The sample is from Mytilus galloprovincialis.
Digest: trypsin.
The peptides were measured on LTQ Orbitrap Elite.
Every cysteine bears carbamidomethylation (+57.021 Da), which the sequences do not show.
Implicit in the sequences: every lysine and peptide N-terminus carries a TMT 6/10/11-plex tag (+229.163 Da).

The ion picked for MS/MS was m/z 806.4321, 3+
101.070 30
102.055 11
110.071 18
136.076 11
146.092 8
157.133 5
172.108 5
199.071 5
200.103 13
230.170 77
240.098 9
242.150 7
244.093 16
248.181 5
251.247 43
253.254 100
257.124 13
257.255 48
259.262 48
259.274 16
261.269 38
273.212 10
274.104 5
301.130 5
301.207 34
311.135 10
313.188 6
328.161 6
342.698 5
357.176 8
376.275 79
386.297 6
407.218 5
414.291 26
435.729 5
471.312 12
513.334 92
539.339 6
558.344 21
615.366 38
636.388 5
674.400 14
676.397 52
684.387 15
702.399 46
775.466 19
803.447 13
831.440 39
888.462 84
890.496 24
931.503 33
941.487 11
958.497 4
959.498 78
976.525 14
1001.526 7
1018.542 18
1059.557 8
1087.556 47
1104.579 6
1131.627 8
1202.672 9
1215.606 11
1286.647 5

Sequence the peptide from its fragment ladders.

The precursor m/z of 806.4321 at charge 3+ translates to a neutral mass of 2416.274 Da.

Reading the y ions from the C-terminus, with water plus a proton (19.018) as the start:
y1 376.275: +357.257 = K(+229.16)
y2 513.334: +137.059 = H
y3 676.397: +163.063 = Y
y4 775.466: +99.069 = V
y5 890.496: +115.030 = D
y6 1018.542: +128.046 = Q
y7 1131.627: +113.085 = L/I
y8 1202.672: +71.045 = A
From the last y ion to the whole peptide (MH+): 1214.61 = a gap, not read here

b ions in order from the N-terminus, measured from a proton (1.007):
b1 301.207: +300.200 = A with the terminal +229.16
b2 414.291: +113.084 = L/I
b3 471.312: +57.021 = G
b4 558.344: +87.032 = S
b5 615.366: +57.022 = G
b6 702.399: +87.033 = S
b7 831.440: +129.041 = E
b8 888.462: +57.022 = G
b9 959.498: +71.036 = A
b10 1087.556: +128.058 = Q
b11 1215.606: +128.050 = Q
b12 1286.647: +71.041 = A

AIGSGSEGAQQALQDVYHK, calculated mass 2416.275 Da, is the peptide that was matched. Telling L from I takes more than these masses.

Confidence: high, 99%
What each peak is:
* 513.33 = y2
* 888.46 = b8
* 376.28 = y1
* 959.50 = b9
* 230.17 = tag ion
* 676.40 = y3
* 1087.56 = b10
* 702.40 = b6
* 831.44 = b7
* 615.37 = b5
* 301.21 = b1
* 931.50 = a9
* 101.07 = imm. Q
* 414.29 = b2
* 890.50 = y5
* 558.34 = b4
* 775.47 = y4
* 1018.54 = y6
* 110.07 = imm. H
* 244.09 = internal QD
* 684.39 = b6-H2O
* 674.40 = a6
* 257.12 = internal QQ
* 200.10 = internal AQ
* 803.45 = a7
* 471.31 = b3
* 102.06 = imm. E
* 1215.61 = b11
* 136.08 = imm. Y
* 941.49 = b9-H2O
* 273.21 = a1
* 1202.67 = y8
* 1131.63 = y7
* 357.18 = internal LQD
* 1059.56 = a10
* 242.15 = internal LQ
* 1001.53 = y6-NH3
* 328.16 = internal AQQ
* 313.19 = internal QAL
* 386.30 = a2
* 274.10 = internal GSE
* 172.11 = internal AQ-CO
* 301.13 = internal YH
* 1286.65 = b12